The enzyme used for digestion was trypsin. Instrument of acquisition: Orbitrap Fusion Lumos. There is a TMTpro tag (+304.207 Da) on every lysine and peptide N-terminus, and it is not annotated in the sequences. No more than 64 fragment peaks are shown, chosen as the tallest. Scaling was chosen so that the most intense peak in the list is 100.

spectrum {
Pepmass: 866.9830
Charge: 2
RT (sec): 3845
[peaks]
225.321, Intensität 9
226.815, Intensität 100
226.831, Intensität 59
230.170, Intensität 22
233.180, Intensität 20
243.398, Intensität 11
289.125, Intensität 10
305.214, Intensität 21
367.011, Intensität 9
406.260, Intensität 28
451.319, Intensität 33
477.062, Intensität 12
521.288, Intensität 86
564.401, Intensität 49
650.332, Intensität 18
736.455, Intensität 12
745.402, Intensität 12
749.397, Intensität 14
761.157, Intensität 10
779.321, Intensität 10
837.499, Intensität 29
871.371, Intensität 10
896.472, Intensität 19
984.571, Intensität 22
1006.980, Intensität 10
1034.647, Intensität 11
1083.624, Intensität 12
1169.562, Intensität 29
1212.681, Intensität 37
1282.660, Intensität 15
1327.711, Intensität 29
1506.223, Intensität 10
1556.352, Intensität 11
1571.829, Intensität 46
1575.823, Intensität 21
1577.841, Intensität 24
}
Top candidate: TN(deam)EVFTGDIK (secure, 99%)
Mods: deamidation on N2 | Mass error: -1.5 ppm | Matched intensity: 51% | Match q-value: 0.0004 | Protein: Putative translation initiation inhibitor (tdcF, Q6MM76) | Organism: Bdellovibrio bacteriovorus | Neutral mass: 1731.951 Da | Order not shown by the fragments: G7-D8
Ions assigned: whole tag = 305.214 | b(1) = 406.260 | y(1) = 451.319 | b(2) = 521.288 | y(2) = 564.401 | b(3) = 650.332 | y(4) = 736.455 | b(4) = 749.397 | y(5) = 837.499 | b(5) = 896.472 | y(6) = 984.571 | y(7) = 1083.624 | b(8) = 1169.562 | y(8) = 1212.681 | b(9) = 1282.660 | y(9) = 1327.711